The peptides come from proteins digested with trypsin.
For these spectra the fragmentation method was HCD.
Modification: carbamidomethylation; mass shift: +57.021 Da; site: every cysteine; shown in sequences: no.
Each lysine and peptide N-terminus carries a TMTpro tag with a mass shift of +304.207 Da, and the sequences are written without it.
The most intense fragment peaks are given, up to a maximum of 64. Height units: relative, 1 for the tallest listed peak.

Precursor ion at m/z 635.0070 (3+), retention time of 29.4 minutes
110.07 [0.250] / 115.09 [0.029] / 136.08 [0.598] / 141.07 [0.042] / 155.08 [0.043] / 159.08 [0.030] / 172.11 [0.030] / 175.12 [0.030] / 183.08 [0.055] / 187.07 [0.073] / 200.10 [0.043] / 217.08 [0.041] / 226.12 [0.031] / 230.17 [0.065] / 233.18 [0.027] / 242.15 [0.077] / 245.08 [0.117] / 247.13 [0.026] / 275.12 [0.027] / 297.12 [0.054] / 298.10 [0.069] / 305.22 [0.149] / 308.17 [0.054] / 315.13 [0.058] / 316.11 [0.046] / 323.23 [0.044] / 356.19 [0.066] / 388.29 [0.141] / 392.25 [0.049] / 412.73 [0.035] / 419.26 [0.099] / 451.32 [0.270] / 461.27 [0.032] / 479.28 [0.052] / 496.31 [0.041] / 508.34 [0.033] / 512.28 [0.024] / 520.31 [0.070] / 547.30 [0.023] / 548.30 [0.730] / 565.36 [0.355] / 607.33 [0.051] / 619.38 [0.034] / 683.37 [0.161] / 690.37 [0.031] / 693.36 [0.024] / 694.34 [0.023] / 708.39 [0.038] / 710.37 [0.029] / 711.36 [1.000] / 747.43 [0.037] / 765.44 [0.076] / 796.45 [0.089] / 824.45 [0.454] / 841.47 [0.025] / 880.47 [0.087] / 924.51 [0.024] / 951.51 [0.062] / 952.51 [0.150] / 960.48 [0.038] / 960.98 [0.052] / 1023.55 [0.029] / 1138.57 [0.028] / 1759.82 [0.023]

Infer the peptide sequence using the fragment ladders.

Since the precursor at m/z 635.0070 has charge 3+, its neutral mass is 1901.999 Da.

Take water plus a proton (19.018) as the start and read the y series from the C-terminus:
y1 451.32: +432.30 = K(+304.21)
y2 565.36: +114.04 = N
y4 765.44: +200.08 = a gap that may be A + E (this step gives no order)
y5 880.47: +115.03 = D
y6 951.51: +71.04 = A
Beyond the last y ion, up to the whole peptide (MH+): 951.50 = a gap that this step does not resolve

b ions read from the N-terminal end; the starting point is a proton (1.007):
b1 419.26: +418.25 = N with the terminal +304.21
b2 548.30: +129.04 = E
b3 711.36: +163.06 = Y
b4 824.45: +113.09 = L/I
b5 952.51: +128.06 = Q
b6 1023.55: +71.04 = A
b7 1138.57: +115.02 = D

Combined: NEYLQAD(200.08 Da)NK. These steps give only the mass of each gap. Any L could be I.

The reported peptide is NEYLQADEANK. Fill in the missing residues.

- EA: calculated 200.080, observed 200.08
Total: 1901.998 Da calculated, 1901.999 Da from the precursor.

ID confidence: secure
Fragment matches: 136.08 -> Imm-Y, 159.08 -> internal AD-CO, 172.11 -> internal QA-CO, 187.07 -> internal AD, 200.10 -> internal QA, 217.08 -> internal DE-CO, 242.15 -> internal LQ, 245.08 -> internal DE, 298.10 -> internal ADE-H2O, 305.22 -> whole tag, 315.13 -> internal QAD, 316.11 -> internal ADE, 419.26 -> b1, 451.32 -> y1, 520.31 -> a2, 548.30 -> b2, 565.36 -> y2, 619.38 -> y3-NH3, 683.37 -> a3, 693.36 -> b3-H2O, 694.34 -> b3-NH3, 711.36 -> b3, 747.43 -> y4-H2O, 765.44 -> y4, 796.45 -> a4, 824.45 -> b4, 880.47 -> y5, 924.51 -> a5, 951.51 -> y6, 952.51 -> b5, 1023.55 -> b6, 1138.57 -> b7